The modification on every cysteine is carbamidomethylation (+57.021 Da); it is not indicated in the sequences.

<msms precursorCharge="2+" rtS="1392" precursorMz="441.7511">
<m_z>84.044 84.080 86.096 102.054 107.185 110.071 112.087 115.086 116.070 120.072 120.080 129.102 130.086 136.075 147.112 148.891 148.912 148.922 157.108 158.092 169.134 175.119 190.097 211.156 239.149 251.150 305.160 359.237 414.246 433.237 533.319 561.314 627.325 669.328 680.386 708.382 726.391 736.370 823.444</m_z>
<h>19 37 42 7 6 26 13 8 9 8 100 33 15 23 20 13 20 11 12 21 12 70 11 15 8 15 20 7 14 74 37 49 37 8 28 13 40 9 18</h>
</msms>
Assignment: RVGTFFR [secure]
Mods: none
Precursor error: +0.5 ppm
Intensity explained: 58%
Cleavages seen: 5 of 6
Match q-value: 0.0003
Protein: Rhoptry protein ROP8 (ROP8, A0A125YFK9)
Species: Toxoplasma gondii
Neutral mass: 881.488 Da
Residues whose order the peaks leave open: G3-T4
Fragment assignments: imm(R-NH3) 112.087, imm(F) 120.080, y_1-H2O+ 157.108, y_1-NH3+ 158.092, y_1+ 175.119, b_2-NH3+ 239.149, y_2-NH3+ 305.160, b_4+ 414.246, parent-NH3++ 433.237, a_5+ 533.319, b_5+ 561.314, y_5+ 627.325, a_6+ 680.386, b_6+ 708.382, y_6+ 726.391

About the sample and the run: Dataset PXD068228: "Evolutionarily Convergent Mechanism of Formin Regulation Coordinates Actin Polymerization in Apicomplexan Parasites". Sample species: Toxoplasma gondii ME49. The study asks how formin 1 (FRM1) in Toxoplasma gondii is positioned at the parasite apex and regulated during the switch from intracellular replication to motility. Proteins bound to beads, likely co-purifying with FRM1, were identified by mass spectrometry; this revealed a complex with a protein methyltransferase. Conditions of this sample: strain: ME49; extract: in-gel tryptic digest. Protease used: trypsin. Data acquired on Orbitrap Eclipse.